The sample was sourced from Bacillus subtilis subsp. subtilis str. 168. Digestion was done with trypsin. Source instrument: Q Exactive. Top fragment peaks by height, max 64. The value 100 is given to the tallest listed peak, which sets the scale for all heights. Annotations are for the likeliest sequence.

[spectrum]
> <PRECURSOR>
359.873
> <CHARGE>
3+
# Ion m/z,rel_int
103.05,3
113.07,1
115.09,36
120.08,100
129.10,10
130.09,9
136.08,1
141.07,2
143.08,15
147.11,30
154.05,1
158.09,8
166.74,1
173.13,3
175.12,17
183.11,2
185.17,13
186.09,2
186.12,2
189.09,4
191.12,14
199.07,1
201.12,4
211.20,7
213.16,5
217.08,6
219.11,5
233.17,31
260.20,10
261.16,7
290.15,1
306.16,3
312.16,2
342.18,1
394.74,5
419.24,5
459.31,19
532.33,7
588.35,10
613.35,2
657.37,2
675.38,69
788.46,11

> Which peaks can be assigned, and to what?
175.12 y1, 459.31 y4, 588.35 y5, 675.38 y6, 788.46 y7, 394.74 y7++, 143.08 b2, 290.15 b3, 158.09 y1-NH3, 657.37 y6-H2O, 115.09 a2, 173.13 int LS-CO, 183.11 int LS-H2O, 186.12 int GK, 189.09 int SE-CO, 191.12 int AF-CO, 199.07 int SE-H2O, 201.12 int LS, 217.08 int SE, 219.11 int AF, 233.17 int FL-CO, 261.16 int FL, 120.08 imm(F)

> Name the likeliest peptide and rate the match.
AAFLSEVGKR (99%)

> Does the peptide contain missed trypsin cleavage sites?
1 altogether: after K9.

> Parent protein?
Vegetative catalase (katA, P26901), residues 76 to 85.

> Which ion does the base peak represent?
The annotation at m/z 120.08 is imm(F), which stands for the immonium ion of phenylalanine.

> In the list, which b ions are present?
b2 and b3.